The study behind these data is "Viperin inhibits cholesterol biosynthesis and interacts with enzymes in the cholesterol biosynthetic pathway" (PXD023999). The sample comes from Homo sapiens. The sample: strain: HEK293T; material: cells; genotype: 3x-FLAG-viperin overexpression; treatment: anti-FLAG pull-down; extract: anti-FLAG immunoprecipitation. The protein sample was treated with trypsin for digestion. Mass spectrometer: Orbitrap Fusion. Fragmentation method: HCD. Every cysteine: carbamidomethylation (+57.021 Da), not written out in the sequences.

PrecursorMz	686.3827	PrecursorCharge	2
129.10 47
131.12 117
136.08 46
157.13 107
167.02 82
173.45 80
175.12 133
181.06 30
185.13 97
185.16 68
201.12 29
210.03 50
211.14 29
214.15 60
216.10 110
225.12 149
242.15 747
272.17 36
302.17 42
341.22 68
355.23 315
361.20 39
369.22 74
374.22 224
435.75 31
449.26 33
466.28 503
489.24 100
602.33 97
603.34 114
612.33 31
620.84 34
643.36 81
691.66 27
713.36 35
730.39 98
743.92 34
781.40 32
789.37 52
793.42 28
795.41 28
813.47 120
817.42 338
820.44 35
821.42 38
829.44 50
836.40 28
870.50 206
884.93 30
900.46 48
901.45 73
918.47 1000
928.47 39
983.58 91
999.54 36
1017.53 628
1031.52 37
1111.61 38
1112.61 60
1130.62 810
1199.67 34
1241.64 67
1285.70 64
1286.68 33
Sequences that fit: {"IQLVTSQIDAQR": 0.99}
Calculated monoisotopic mass: 1370.7518 Da; Precursor mass error: -0.7 ppm; Matched intensity: 64%; Bonds covered: 9 of 11; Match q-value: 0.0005; Source protein: THO complex subunit 4 (ALYREF, Q86V81); Organism: Homo sapiens; Peptide ends: one end was not made by the enzyme; Order taken from the database: I1-Q2, A10-Q11
Interpreted peaks:
175.12 → y1
201.12 → int(VT)
214.15 → a2
216.10 → int(SQ)
225.12 → b2-NH3
242.15 → b2
341.22 → int(QLV)
355.23 → b3
374.22 → y3
489.24 → y4
602.33 → y5
620.84 → y11-H2O²⁺
713.36 → y6-NH3
730.39 → y6
817.42 → y7
900.46 → y8-H2O
918.47 → y8
1017.53 → y9
1112.61 → y10-H2O
1130.62 → y10
1241.64 → y11-NH3